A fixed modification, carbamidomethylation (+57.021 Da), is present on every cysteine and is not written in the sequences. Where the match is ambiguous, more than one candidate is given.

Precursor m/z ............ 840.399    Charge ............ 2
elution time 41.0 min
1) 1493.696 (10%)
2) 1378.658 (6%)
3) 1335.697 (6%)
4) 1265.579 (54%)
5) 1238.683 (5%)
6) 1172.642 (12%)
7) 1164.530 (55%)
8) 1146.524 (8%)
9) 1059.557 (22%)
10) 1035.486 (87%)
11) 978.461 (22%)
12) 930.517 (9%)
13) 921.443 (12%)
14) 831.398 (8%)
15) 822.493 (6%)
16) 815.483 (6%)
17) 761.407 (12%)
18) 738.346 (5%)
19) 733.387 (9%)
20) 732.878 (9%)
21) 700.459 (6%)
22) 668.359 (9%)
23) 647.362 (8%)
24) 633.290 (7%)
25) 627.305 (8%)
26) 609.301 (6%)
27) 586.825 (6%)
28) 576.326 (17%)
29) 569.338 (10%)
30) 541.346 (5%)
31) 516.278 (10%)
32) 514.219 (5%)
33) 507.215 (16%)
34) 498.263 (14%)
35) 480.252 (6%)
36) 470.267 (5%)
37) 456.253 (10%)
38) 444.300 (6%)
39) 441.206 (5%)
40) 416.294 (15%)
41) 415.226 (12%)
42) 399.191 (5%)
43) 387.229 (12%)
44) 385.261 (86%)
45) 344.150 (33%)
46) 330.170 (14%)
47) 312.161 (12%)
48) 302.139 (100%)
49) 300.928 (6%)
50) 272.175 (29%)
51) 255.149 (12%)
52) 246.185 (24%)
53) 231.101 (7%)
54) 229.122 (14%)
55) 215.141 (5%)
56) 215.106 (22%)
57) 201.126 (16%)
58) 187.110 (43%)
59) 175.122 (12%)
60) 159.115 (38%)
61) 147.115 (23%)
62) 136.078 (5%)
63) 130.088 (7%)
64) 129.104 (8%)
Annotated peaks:
- 147.115: y1 +K
- 246.185: y2 +V
- 416.294: y4 +GI
- 576.326: y5 +C
- 647.362: y6 +A
- 761.407: y7 +N
- 921.443: y8 +C
- 978.461: y9 +G
- 1035.486: y10 +G
- 1164.530: y11 +E
- 1265.579: y12 +T
- 633.290: y12²⁺
- 1378.658: y13 +L
- 1493.696: y14 +D
- 187.110: b2 +SV
- 302.139: b3 +D
- 415.226: b4 +L
- 516.278: b5 +T
- 129.104: y1-H2O
- 130.088: y1-NH3
- 1146.524: y11-H2O
- 738.346: y14-H2O²⁺
- 498.263: b5-H2O
- 627.305: b6-H2O
- 159.115: a2
- 387.229: a4
- 831.398: prec-H2O²⁺
- 201.126: internal-DL-CO
- 215.141: internal-LT
- 229.122: internal-DL
- 231.101: internal-TE
- 312.161: internal-DLT-H2O
- 330.170: internal-DLT
First choice: SVDLTEGGCNACGIVK
Certainty: 0.99
Runners-up: none close
Formula: C67H114N20O26S2 | Calculated mass: 1678.7655 Da | Intensity explained: 64% | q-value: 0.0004
Probable second peptide in the scan: DVEYIEDDKQGVIR/2 at m/z 839.93, with y1 175.122, b2 215.106, b3 344.150, y4 444.300, b4 507.215, y6 700.459, y7 815.483, y8 930.517, y9 1059.557, y10 1172.642

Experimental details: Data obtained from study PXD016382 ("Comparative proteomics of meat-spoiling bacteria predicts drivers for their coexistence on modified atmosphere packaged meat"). Experimental condition: material: bacterial cells; medium: meat simulation medium; time: exponential growth phase. The proteins had been digested by trypsin. Tandem mass spectra were obtained on Q Exactive HF-X by means of HCD fragmentation.